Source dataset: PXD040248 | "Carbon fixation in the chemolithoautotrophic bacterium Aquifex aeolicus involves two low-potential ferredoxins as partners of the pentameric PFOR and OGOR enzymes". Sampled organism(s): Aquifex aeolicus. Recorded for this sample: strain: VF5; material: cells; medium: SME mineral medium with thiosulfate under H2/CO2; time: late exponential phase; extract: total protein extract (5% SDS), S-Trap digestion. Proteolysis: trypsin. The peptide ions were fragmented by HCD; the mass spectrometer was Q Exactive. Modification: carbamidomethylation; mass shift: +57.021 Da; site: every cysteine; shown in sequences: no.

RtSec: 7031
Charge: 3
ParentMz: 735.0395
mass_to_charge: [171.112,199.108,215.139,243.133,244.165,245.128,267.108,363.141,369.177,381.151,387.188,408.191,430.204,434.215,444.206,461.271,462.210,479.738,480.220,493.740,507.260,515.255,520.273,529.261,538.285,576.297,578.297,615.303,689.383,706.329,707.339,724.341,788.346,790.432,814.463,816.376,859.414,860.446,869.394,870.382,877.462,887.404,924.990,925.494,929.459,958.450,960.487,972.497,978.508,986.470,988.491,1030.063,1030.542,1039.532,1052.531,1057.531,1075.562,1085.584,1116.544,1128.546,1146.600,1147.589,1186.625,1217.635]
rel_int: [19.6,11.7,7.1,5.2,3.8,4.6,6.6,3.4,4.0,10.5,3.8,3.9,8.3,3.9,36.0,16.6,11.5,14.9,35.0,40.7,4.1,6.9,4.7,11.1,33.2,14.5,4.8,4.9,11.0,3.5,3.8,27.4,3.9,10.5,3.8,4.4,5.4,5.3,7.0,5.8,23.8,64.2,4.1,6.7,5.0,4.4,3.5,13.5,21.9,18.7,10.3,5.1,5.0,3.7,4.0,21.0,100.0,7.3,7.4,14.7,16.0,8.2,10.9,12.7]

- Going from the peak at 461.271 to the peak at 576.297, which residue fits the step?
  The spacing of 115.026 matches aspartate (D), whose residue mass is 115.027.

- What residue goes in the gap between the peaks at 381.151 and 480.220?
  For a gap of 99.069, the match is valine (V), with residue mass 99.068.

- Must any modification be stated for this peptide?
  Negative.

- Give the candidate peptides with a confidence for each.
  EHNVPFYVAAPTSTIDSNIK
Assignment confidence: almost certain, 99%

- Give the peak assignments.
  171.112 → VA internal
199.108 → PT internal
215.139 → TI internal
245.128 → PF internal
267.108 → b2
363.141 → b3-18
381.151 → b3
387.188 → PTST internal
408.191 → PFY internal
444.206 → b7^2+
461.271 → y4
462.210 → b4-18
480.220 → b4
493.740 → b8^2+
507.260 → VPFY internal
529.261 → b9^2+
538.285 → y10^2+
576.297 → y5
578.297 → PFYVA internal
689.383 → y6
706.329 → b6-18
707.339 → b13^2+
724.341 → b6
790.432 → y7
859.414 → a7
869.394 → b7-18
870.382 → b7-17
877.462 → y8
887.404 → b7
978.508 → y9
986.470 → b8
1075.562 → y10
1128.546 → b10
1146.600 → y11
1217.635 → y12

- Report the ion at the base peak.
  That's y10 at m/z 1075.562, in other words the last 10 residues (PTSTIDSNIK), charge 1+.